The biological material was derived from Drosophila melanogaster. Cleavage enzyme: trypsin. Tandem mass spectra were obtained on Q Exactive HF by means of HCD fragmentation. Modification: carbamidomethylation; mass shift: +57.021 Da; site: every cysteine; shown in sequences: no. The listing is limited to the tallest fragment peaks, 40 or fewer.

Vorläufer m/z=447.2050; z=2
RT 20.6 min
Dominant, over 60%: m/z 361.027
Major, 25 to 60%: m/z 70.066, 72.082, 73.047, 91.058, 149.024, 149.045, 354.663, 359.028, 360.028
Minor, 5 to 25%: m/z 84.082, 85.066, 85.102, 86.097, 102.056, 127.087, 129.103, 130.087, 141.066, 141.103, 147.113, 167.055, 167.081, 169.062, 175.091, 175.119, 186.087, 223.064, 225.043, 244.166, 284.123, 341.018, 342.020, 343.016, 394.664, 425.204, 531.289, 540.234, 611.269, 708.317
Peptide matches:
1. ANPADYDK: secure, 99%
PTMs: none; Precursor error: +3.1 ppm; Matched intensity: 27%; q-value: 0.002; Protein: Aconitate hydratase, mitochondrial (mAcon1, Q9VIE8); Location: 718-725; Precursor neutral mass: 892.395 Da; Specificity: one end was not made by the enzyme; Stretches of unproven order: A1-N2, Y6-D7
Interpreted peaks: 70.066 -> Imm-P | 84.082 -> Imm-K-NH3 | 129.103 -> y1-H2O | 130.087 -> y1-NH3 | 147.113 -> y1 | 169.062 -> b2-NH3 | 186.087 -> b2 | 284.123 -> int(PAD) | 354.663 -> y6^2 | 425.204 -> y3 | 540.234 -> y4 | 611.269 -> y5 | 708.317 -> y6